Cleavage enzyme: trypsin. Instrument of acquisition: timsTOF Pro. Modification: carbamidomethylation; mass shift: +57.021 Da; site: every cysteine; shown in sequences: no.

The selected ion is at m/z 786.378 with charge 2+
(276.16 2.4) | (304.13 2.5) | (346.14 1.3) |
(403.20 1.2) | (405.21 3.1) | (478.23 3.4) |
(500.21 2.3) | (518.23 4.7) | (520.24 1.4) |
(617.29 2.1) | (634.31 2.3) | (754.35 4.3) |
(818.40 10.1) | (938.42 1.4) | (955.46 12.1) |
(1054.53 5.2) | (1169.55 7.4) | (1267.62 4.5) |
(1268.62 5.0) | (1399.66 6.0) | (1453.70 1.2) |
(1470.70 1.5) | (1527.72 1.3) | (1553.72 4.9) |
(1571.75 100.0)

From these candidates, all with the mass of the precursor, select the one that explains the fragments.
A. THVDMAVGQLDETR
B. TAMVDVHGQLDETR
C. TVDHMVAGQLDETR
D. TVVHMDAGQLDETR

The answer is B, TAMVDVHGQLDETR. Count of matched b and y ions: 6 for A, 16 for B, 6 for C and 6 for D.

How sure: 0.99
Identified fragments:
p	1571.75
y8	955.46
y7	818.40
y10	1169.55
y12	1399.66
y9	1054.53
y11	1268.62
b5	518.23
b7	754.35
y8++	478.23
y3	405.21
b3	304.13
y2	276.16
b5-H2O	500.21
b6	617.29
y13	1470.70
y8-NH3	938.42
y4	520.24
internal MVD	346.14
b4	403.20